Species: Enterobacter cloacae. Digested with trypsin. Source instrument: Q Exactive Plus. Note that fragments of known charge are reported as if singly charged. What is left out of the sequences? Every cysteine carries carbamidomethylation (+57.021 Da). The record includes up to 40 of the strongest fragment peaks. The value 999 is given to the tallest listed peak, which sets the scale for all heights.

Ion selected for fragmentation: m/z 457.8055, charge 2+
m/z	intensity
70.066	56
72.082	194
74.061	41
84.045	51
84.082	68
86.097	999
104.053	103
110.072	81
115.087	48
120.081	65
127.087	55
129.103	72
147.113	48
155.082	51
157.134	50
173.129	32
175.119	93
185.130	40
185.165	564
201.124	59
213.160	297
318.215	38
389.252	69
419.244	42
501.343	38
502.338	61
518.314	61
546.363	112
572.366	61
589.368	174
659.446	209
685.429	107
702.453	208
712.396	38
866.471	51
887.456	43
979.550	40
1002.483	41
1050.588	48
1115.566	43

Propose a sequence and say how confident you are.
LVISIAK(carb)K, strong, 90%

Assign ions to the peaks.
72.082 immonium V, 84.082 immonium K-NH3, 86.097 immonium L/I, 129.103 y1-H2O, 147.113 y1, 157.134 IA-CO internal, 173.129 IS-CO internal, 185.130 IA internal, 185.165 a2, 201.124 IS internal, 213.160 b2, 318.215 y2, 389.252 y3, 502.338 y4, 589.368 y5, 685.429 y6-NH3, 702.453 y6

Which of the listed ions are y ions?
y1, y2, y3, y4, y5 and y6.

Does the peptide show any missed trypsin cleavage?
There are none.